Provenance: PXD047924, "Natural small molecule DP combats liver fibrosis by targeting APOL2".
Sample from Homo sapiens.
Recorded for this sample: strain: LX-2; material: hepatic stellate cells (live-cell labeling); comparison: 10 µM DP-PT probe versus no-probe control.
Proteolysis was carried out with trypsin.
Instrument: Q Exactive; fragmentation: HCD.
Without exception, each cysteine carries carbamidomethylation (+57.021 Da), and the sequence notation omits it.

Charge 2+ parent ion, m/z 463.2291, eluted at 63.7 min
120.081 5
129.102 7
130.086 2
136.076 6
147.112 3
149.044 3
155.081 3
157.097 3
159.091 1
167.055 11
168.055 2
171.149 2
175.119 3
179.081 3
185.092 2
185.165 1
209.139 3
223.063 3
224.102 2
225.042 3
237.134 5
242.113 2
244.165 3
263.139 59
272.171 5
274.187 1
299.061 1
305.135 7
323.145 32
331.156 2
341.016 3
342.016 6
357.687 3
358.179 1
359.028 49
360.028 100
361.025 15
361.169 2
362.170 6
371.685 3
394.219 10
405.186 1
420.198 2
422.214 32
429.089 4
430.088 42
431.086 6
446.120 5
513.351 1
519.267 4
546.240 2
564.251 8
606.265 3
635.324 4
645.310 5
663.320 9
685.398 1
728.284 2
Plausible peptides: {"VYSGWWK": "65%"}
Observed mass: 924.444 Da
Fragment matches:
129.10: y1-H2O
130.09: y1-NH3
136.08: imm(Y)
147.11: y1
159.09: imm(W)
263.14: b2
405.19: y6-NH3^2
519.27: y3
645.31: y5-H2O
663.32: y5